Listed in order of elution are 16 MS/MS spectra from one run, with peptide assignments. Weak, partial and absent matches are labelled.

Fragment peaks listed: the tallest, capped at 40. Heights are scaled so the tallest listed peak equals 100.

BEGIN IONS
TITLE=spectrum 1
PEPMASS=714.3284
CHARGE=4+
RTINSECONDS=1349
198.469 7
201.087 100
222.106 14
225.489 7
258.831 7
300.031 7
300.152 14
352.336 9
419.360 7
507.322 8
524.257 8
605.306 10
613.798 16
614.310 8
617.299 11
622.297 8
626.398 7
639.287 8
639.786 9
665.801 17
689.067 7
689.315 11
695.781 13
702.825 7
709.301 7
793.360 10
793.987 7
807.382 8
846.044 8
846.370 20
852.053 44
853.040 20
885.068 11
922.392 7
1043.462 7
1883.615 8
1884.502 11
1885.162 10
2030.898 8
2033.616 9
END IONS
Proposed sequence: AEVPEDKPKANSEHNGPMDGQSGTETK at M+1 (outside chance); alternatively AEVPEDKPKANSEHN(deam)GPMDGQSGTETK (outside chance)
Deamidation and a 13C precursor both add about 1 Da.
Assignments (best match): 201.09 (b2), 852.05 (y24+++), 300.15 (b3), 885.07 (y25+++), 639.29 (y24++++), 622.30 (y6), 807.38 (y8), 1043.46 (b20-H2O++), 922.39 (y9)

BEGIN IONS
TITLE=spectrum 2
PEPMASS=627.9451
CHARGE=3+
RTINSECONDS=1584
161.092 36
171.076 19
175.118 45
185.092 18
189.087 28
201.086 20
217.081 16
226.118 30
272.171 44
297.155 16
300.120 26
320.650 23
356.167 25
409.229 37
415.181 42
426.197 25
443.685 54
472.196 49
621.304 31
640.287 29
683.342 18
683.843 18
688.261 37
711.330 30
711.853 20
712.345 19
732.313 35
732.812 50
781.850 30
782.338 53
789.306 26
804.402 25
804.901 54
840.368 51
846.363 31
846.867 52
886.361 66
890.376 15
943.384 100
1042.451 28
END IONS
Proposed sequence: PSETPQAEVGPTGC(cys)PHR (probable)
Chemical formula: C76H120N24O28S2
Mass error: -0.6 ppm
Matched intensity: 54%
Taxon: Homo sapiens
Assignments: 943.38 (y8), 886.36 (y7), 443.69 (y7++), 840.37 (b8), 472.20 (y8++), 175.12 (y1), 415.18 (b4), 688.26 (y5), 409.23 (y3), 711.33 (b7), 226.12 (int PQ), 640.29 (b6), 189.09 (int SE-CO), 1042.45 (y9), 789.31 (y6), 426.20 (int PQAE), 201.09 (int AE), 185.09 (b2), 297.16 (int PQA), 217.08 (int SE)

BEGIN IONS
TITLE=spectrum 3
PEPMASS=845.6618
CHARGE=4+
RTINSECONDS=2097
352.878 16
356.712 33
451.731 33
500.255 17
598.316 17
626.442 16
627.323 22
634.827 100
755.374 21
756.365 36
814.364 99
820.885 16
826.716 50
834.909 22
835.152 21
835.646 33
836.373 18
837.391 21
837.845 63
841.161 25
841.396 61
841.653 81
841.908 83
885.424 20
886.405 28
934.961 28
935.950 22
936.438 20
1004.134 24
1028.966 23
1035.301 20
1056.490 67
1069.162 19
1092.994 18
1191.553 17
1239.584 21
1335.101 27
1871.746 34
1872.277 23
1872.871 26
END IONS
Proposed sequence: RRPQYSNPPVQGEVMEGADNQGAGEQGRPVR (probable)
Chemical formula: C139H223N49O48S
Mass error: -1.6 ppm
Matched intensity: 61%
Taxon: Homo sapiens
Assignments: 634.83 (y12++), 841.91 (p-NH3++++ 13C2), 841.65 (p-NH3++++ 13C), 1056.49 (b19++), 841.40 (p-NH3++++), 826.72 (y24+++), 756.37 (y15++), 451.73 (b7++), 356.71 (y6++), 934.96 (b16++), 886.41 (y17++), 841.16 (p-H2O++++), 1028.97 (y20++), 935.95 (y18++), 755.37 (b13++), 1239.58 (y24++), 885.42 (b7-NH3), 1069.16 (b30+++), 1092.99 (y21++), 500.26 (b8++), 598.32 (b10++), 820.89 (y16++)

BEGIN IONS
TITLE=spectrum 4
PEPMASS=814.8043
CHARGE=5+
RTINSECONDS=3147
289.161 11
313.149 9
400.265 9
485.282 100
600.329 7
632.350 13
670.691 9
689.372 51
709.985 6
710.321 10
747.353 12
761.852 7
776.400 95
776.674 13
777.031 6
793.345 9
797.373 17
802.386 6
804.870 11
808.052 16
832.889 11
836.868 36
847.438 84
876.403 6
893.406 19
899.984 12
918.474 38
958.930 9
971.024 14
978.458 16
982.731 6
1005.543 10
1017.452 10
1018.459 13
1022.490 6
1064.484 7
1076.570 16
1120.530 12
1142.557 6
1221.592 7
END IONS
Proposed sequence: AAPQSPSVPKKPGPPVLSSDPNMLSNEEAGHHFEQM(ox)LK at M+2 (uncertain)
Assignments: 836.87 (y14++), 893.41 (y15++), 1076.57 (b22++), 971.02 (b20++), 804.87 (y14-CH4SO++), 710.32 (y18+++ 13C), 793.35 (y13++), 958.93 (y16++), 600.33 (y5-CH4SO), 1064.48 (y18++), 709.99 (y18+++), 1142.56 (y9)

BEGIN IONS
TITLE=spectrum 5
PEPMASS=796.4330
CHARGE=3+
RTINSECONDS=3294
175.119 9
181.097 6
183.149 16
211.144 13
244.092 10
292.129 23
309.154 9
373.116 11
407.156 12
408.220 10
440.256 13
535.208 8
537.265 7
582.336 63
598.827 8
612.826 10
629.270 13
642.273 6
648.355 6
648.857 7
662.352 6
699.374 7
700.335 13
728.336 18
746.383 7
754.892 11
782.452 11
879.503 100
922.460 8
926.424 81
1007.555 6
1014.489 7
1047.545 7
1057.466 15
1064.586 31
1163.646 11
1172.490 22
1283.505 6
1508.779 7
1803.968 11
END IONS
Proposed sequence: SGEAFHVGKTPIVGQPSIPGGPVR (probable)
Chemical formula: C107H171N31O31
Mass error: +0.6 ppm
Matched intensity: 57%
Taxon: Bos taurus
Assignments: 879.50 (y9), 582.34 (y6), 1064.59 (y11), 728.34 (b7), 183.15 (int PI-CO), 440.26 (y9++), 629.27 (b6), 211.14 (int PI), 754.89 (b15++), 1163.65 (y12), 782.45 (y8), 612.83 (b12++), 309.15 (int PGGP), 175.12 (y1), 746.38 (b15-NH3++), 1047.55 (y11-NH3), 1508.78 (b15), 1014.49 (b10), 662.35 (b13++), 1007.56 (y10)

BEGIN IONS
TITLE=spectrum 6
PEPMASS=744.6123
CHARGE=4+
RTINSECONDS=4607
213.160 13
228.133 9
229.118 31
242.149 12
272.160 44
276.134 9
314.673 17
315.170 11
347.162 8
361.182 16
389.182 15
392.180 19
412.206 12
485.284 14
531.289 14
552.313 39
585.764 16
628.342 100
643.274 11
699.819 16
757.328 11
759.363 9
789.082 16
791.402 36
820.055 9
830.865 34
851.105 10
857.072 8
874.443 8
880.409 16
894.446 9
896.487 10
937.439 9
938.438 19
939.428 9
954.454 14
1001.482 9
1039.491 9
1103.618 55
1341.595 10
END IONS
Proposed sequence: LGAFQAQEKELVFDIDMTDYDDVRR at M+1 (secure)
Chemical formula: C130H200N34O44S
Matched intensity: 29%
Taxon: Homo sapiens
Assignments: 830.87 (y13++), 938.44 (y7), 585.76 (y9++), 699.82 (y11++), 880.41 (y14++), 954.45 (y24+++), 412.21 (y6++), 242.15 (b3), 643.27 (y10++), 757.33 (y12++), 820.06 (y20+++), 1039.49 (y8), 894.45 (b16-NH3++), 1001.48 (y16++), 276.13 (int GAF), 347.16 (y8+++)

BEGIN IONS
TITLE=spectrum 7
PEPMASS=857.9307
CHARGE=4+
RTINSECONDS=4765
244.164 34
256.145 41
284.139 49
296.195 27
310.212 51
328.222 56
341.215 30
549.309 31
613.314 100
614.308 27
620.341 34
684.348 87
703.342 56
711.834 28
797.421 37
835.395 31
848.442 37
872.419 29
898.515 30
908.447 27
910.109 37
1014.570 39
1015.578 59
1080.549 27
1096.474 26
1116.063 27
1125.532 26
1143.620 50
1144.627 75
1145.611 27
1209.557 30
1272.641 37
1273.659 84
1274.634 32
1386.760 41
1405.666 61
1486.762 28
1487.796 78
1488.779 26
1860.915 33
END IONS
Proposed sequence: ITVFDENADEASTAELSKPTVQPWIAPPM(ox)PR at M+2 (uncertain)
Assignments: 613.31 (y5), 684.35 (y6), 1487.80 (y13-H2O), 1144.63 (y10-CH4SO), 797.42 (y7), 872.42 (b8-H2O), 296.20 (b3-H2O), 1080.55 (y9), 1488.78 (y13-NH3)

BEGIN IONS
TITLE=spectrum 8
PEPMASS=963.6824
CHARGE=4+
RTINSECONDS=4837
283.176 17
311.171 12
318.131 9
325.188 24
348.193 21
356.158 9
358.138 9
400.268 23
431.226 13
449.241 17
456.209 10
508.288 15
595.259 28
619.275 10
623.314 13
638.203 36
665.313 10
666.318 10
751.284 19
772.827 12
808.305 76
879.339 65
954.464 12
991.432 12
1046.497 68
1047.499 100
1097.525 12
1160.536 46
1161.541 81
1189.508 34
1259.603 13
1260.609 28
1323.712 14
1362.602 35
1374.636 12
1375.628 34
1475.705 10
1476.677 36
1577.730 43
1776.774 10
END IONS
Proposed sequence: unidentified

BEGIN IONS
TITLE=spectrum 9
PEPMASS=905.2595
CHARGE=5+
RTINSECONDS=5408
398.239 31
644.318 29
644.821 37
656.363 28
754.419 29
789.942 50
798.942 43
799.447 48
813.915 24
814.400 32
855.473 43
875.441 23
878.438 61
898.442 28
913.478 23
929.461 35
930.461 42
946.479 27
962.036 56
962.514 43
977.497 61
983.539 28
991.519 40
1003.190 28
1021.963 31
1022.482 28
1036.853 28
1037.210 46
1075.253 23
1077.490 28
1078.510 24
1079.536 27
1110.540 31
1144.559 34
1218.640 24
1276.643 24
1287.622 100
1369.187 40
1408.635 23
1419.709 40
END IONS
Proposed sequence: LVRFDPLGHYLLTAIVNPSNQQGDDEPEIPIDGTELSHYR at M+3 (uncertain)
Assignments: 1287.62 (y11), 878.44 (y15++), 962.04 (b17++), 789.94 (b14-H2O++), 799.45 (b14++ 13C), 855.47 (b15++), 798.94 (b14++), 644.82 (y11++ 13C), 1021.96 (y18++), 1110.54 (b30+++), 398.24 (int AIVN), 754.42 (b13-H2O++), 644.32 (y11++), 656.36 (b11++), 1077.49 (y9), 813.92 (y14++)

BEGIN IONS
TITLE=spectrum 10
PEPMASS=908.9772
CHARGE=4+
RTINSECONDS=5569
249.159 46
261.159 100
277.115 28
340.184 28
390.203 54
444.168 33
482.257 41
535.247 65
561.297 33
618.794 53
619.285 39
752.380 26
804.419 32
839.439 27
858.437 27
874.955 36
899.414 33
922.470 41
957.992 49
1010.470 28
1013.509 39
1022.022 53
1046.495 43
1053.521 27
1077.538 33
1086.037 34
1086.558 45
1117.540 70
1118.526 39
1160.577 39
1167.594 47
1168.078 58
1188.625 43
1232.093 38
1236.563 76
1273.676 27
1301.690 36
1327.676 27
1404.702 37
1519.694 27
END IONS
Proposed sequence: YLQGVPEGVRDLPPGVALPLESNLAFM(ox)NGVSFTK at M+1 (probable)
Chemical formula: C165H259N41O49S
Matched intensity: 26%
Taxon: Homo sapiens
Assignments: 1117.54 (y10), 249.16 (a2), 1046.50 (y9), 482.26 (y4), 874.96 (b17++), 899.41 (y8), 561.30 (b5), 340.18 (int PLE), 1327.68 (b12), 839.44 (b16++), 1053.52 (y10-CH4SO), 752.38 (y7)

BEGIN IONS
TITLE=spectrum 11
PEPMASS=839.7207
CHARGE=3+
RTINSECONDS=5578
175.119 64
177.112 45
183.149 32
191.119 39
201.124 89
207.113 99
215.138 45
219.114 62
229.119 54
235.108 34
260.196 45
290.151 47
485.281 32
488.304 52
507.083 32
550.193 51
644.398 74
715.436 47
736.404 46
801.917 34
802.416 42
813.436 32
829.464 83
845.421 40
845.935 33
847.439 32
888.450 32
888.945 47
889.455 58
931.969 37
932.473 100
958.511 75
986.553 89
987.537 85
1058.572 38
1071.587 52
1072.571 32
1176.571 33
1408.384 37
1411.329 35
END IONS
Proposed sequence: SFDSMISTNCTEELENAGVEVLK at M+1 (probable); alternatively SFDSMISTN(deam)CTEELENAGVEVLK (outside chance)
Deamidation and a 13C precursor both add about 1 Da.
Chemical formula: C105H170N26O41S2
Matched intensity: 30%
Taxon: Homo sapiens
Assignments (best match): 207.11 (a2), 829.46 (y8), 958.51 (y9), 644.40 (y6), 488.30 (y4), 1071.59 (y10), 550.19 (b5-H2O), 715.44 (y7), 260.20 (y2), 235.11 (b2)

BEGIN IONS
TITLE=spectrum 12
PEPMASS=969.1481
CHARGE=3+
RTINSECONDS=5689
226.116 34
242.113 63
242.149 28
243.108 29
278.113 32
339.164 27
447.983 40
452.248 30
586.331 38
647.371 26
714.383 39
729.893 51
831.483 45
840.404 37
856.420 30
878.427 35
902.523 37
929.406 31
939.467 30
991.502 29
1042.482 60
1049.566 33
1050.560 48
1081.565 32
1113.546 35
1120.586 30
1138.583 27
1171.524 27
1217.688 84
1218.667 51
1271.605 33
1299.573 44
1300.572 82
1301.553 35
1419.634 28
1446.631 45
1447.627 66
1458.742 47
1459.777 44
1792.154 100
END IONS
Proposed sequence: TLEEGHDFIQ(deam)EFPGSPAFAALTSIAQK (probable)
Chemical formula: C132H197N31O43
Mass error: +1.5 ppm
Matched intensity: 40%
Taxon: Homo sapiens
Assignments: 1217.69 (y12), 1300.57 (b11), 1447.63 (b12), 242.11 (int PGS), 1042.48 (b9), 729.89 (y15++), 831.48 (y8), 902.52 (y9), 1271.61 (b24-H2O++), 929.41 (b8), 1419.63 (a12), 339.16 (int PGSP), 1171.52 (b10), 647.37 (y6)

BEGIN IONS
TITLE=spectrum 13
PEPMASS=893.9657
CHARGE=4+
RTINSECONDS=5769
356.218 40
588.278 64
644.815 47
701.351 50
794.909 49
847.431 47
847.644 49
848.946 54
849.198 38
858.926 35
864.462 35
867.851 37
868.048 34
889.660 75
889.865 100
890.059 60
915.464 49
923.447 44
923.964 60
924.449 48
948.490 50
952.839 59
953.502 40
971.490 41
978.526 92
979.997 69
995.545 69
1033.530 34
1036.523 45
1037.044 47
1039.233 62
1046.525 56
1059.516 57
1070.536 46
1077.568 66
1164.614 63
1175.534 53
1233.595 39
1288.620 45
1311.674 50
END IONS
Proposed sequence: QVLLYEPQVNSPKDFTEGTLFSVNQEFSLIK at M+2 (uncertain); alternatively LADGEKTTTEELLVLLEEGTWNSIQQQEIKR at M+1 (outside chance)
Different peptides fit this precursor.
Assignments (best match): 978.53 (y8), 1077.57 (y28+++), 1164.61 (y10), 1311.67 (y11), 847.43 (y15-H2O++), 971.49 (y17-H2O++), 953.50 (b8-H2O)

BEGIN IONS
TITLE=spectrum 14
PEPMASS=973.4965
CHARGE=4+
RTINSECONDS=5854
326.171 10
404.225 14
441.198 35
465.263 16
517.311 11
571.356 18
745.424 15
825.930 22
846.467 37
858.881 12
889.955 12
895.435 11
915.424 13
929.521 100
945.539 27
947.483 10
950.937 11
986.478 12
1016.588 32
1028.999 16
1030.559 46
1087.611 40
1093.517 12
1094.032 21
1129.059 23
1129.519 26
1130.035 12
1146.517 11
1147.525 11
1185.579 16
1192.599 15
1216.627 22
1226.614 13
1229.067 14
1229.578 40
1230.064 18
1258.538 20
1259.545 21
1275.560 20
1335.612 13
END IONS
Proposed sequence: GPPPPVGPAGSGYSGGLALAEYDQPYGGFLDILRGGTER at M+2 (uncertain)
Assignments: 1129.06 (y20++), 825.93 (y15++), 1029.00 (y18++), 1185.58 (y21++), 1335.61 (b16), 1093.52 (y19++), 889.96 (y16++), 947.48 (y17++)

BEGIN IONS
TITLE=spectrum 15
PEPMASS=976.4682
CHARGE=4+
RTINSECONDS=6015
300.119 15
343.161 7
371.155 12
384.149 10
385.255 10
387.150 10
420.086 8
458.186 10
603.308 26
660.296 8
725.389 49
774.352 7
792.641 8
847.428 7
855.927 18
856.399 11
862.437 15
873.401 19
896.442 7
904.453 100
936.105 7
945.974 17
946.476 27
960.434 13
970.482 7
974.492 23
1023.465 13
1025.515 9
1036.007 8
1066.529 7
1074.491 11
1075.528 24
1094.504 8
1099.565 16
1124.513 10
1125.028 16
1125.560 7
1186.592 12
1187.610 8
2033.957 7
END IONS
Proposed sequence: LLPNGDYLNVSPSDAVTTGT(ph)PPDFFSAALHPGGEPLR (probable)
Chemical formula: C172H261N44O58P
Mass error: -3.3 ppm
Matched intensity: 71%
Taxon: Homo sapiens
Assignments: 904.45 (y17++), 725.39 (y7), 946.48 (y18-H3PO4++ 13C), 603.31 (y17+++), 1075.53 (y21-H3PO4++), 974.49 (y19-H3PO4++), 855.93 (y16++), 945.97 (y18-H3PO4++), 1099.57 (b10), 300.12 (int PSD), 862.44 (y8), 1023.47 (y19++), 1186.59 (b11), 371.16 (int PSDA), 387.15 (int SPSD), 385.26 (y3), 384.15 (int PNGD), 1124.51 (y21++), 1187.61 (y12-NH3), 660.30 (int PNGDYL), 847.43 (y16-NH3++)

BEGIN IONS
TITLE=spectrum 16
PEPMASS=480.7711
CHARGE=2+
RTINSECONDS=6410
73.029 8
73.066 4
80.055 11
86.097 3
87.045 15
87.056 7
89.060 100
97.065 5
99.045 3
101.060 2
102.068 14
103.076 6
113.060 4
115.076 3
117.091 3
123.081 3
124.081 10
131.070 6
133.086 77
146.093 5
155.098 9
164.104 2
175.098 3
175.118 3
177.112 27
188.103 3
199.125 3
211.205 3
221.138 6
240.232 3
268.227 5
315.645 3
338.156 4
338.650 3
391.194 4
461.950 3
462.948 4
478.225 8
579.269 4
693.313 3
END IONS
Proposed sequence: (myr)-GNTSSER (uncertain)
Assignments: 478.23 (y4), 87.06 (imm(N)), 268.23 (b1), 338.16 (y6-H2O++), 391.19 (y3), 579.27 (y5), 338.65 (y6-NH3++), 175.12 (y1), 240.23 (a1), 693.31 (y6)

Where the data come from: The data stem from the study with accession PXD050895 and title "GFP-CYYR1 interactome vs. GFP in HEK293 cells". Source species: Homo sapiens. Cleaved with trypsin. The spectra come from Q Exactive HF-X, and fragmentation was by HCD.